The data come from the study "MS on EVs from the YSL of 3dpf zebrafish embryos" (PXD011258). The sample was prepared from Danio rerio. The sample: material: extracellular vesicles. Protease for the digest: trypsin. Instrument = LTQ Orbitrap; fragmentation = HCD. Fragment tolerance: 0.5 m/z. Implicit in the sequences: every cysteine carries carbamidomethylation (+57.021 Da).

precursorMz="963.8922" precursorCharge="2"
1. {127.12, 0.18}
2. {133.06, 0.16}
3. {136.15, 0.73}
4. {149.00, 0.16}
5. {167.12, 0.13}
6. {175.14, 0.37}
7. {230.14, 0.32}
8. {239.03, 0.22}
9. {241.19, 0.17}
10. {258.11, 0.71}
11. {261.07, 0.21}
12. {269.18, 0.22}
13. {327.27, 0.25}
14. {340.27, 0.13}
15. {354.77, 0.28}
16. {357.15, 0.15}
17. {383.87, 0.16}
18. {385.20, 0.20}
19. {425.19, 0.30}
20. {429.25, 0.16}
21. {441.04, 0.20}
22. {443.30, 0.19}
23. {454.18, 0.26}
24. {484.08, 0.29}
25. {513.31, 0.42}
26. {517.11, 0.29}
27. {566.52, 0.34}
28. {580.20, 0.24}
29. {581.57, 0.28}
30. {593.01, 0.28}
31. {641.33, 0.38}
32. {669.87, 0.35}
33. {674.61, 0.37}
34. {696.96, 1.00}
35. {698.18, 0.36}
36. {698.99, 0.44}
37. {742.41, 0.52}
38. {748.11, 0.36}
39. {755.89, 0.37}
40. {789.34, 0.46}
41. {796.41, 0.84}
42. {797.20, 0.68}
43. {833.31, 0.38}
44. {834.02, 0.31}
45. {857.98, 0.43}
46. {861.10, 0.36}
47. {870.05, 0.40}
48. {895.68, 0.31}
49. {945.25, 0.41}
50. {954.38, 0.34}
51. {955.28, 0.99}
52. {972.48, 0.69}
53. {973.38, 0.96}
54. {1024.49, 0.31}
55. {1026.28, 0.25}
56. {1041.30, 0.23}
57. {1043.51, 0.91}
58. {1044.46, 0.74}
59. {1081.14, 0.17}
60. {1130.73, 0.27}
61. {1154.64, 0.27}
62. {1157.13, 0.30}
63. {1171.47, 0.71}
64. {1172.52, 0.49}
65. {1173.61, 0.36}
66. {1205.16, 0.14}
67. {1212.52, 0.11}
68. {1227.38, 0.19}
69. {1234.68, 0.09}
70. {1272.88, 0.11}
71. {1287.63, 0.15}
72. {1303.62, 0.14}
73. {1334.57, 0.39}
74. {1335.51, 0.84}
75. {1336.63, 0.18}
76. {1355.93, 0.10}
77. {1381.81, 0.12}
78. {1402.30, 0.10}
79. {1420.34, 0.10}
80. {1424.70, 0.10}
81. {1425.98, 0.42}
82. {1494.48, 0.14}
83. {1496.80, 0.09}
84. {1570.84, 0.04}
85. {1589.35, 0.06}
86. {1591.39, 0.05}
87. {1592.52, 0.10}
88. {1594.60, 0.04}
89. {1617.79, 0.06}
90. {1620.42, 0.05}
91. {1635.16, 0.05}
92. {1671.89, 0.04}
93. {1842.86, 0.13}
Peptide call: GDYPCYQAW[Oxidation]SGNSSYR 0.35
Precursor neutral mass: 1925.770 Da
Fragment ions:
| m/z | ion |
|---|---|
| 175.14 | y1 |
| 425.19 | y3 |
| 972.48 | y8 |
| 1043.51 | y9 |
| 1171.47 | y10 |
| 1334.57 | y11 |
| 1494.48 | y12 |
| 748.11 | y12²⁺ |
| 1591.39 | y13 |
| 796.41 | y13²⁺ |
| 593.01 | b5 |
| 1589.35 | b14 |
| 1227.38 | b10-NH3 |
| 136.15 | Y immonium |
| 1044.46 | y9 isotope |
| 1172.52 | y10 isotope |